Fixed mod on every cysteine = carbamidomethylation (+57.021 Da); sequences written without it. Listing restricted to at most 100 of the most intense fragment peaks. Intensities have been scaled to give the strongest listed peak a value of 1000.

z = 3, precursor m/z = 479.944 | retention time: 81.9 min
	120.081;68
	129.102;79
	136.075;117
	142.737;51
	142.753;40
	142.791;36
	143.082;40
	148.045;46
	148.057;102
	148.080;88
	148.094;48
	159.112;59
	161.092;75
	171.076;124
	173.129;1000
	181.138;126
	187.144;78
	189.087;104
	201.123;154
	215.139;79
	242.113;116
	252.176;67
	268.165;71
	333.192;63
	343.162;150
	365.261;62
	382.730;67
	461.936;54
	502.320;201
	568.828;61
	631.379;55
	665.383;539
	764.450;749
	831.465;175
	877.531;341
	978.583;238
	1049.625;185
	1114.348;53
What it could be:
* TVTSATIVYHLAR[+6.0201] (near certain, 99%)
Bond coverage: 11 of 12 | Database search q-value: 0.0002 | Protein match: Regulator of nonsense transcripts 1 (UPF1, Q92900) | Residues: 510-522 | Species: Homo sapiens | Order not shown by the fragments: T1-V2
What each peak is:
| m/z | ion |
|---|---|
| 136.075 | Imm-Y |
| 161.092 | int(TS-CO) |
| 171.076 | int(TS-H2O) |
| 173.129 | a2 |
| 181.138 | y1 |
| 187.144 | int(TI-CO) |
| 189.087 | int(TS) |
| 201.123 | b2 |
| 215.139 | int(TI) |
| 252.176 | y2 |
| 333.192 | y5++ |
| 365.261 | y3 |
| 382.730 | y6++ |
| 502.320 | y4 |
| 568.828 | y10++ |
| 665.383 | y5 |
| 764.450 | y6 |
| 877.531 | y7 |
| 978.583 | y8 |
| 1049.625 | y9 |

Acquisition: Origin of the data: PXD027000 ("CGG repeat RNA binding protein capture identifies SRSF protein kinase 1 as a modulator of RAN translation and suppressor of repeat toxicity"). Sample origin: Homo sapiens. Recorded for this sample: strain: HEK293T; material: cells; extract: FLAG pull-down of PP7-tagged RNA. The peptides come from proteins digested with trypsin. The peptide ions were fragmented by HCD; the mass spectrometer was Orbitrap Fusion.